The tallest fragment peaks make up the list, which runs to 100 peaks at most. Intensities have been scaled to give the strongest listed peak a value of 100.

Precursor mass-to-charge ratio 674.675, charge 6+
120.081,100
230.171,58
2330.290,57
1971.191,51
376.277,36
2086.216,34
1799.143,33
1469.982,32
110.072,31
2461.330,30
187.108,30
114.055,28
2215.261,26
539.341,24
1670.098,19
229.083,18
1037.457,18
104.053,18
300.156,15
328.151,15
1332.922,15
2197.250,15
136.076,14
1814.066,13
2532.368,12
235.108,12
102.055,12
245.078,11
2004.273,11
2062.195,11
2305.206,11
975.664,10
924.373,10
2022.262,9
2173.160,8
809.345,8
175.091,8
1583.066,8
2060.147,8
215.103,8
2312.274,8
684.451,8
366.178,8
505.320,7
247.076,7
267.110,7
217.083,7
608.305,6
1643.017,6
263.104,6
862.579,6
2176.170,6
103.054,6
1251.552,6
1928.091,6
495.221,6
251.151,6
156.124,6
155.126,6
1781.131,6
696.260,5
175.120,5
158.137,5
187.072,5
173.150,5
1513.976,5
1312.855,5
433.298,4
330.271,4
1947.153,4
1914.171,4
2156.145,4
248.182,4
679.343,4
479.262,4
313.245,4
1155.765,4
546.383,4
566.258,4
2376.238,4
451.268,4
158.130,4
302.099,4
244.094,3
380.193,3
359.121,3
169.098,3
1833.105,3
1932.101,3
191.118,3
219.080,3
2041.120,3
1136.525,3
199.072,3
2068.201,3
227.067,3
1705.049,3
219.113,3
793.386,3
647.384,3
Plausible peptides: {"[+42.0106]-ADVLDLHEAGGEDFAMDEDGDESIHK[+229.1629]LK[+229.1629]EK[+229.1629]": "99%"}
Intensity explained: 73%
Bonds covered: 19 of 29
Source protein: RNA-binding protein 8A (RBM8A, Q9Y5S9)
Fragment matches: 102.055: immonium E, 104.053: immonium M, 110.072: immonium H, 114.055: b1+, 120.081: immonium F, 187.072: GE internal, 187.108: DV-CO internal, 191.118: FA-CO internal, 199.072: ES-H2O internal, 215.103: DV internal, 217.083: ES internal, 219.080: MD-CO internal, 219.113: FA internal, 227.067: ED-H2O internal, 229.083: b2+, 230.171: whole tag, 235.108: DF-CO internal, 244.094: GGE internal, 245.078: ED internal, 247.076: MD internal, 251.151: LH internal, 263.104: DF internal, 267.110: HE internal, 300.156: a3+, 302.099: GED internal, 328.151: b3+, 359.121: GGED internal, 366.178: DLH internal, 376.277: y1+, 380.193: LHE internal, 479.262: LDLH internal, 495.221: DLHE internal, 505.320: y2+, 862.579: y3+, 975.664: y4+, 1332.922: y5+, 1469.982: y6+, 1583.066: y7+, 1670.098: y8+, 1781.131: y9-H2O+, 1799.143: y9+, 1914.171: y10+, 1971.191: y11+, 2068.201: y12-H2O+, 2086.216: y12+, 2197.250: y13-H2O+, 2215.261: y13+, 2312.274: y14-H2O+, 2330.290: y14+, 2461.330: y15+, 2532.368: y16+

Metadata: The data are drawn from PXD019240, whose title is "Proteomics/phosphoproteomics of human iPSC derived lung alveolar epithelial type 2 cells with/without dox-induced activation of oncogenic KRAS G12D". The sample analysed here came from Homo sapiens. The sample: strain: iPSC line with NKX2-1 GFP and SFTPC tdTomato reporters; material: iPSC-derived alveolar epithelial type 2 cells; genotype: doxycycline-inducible KRAS G12D in AAVS1; extract: whole proteome; tmt mix: doxycycline vs vehicle. For digestion, trypsin was used. Measured on Q Exactive HF-X. Peaks come from MaxQuant's processed lists, in which most multiply charged fragments are given as 1+.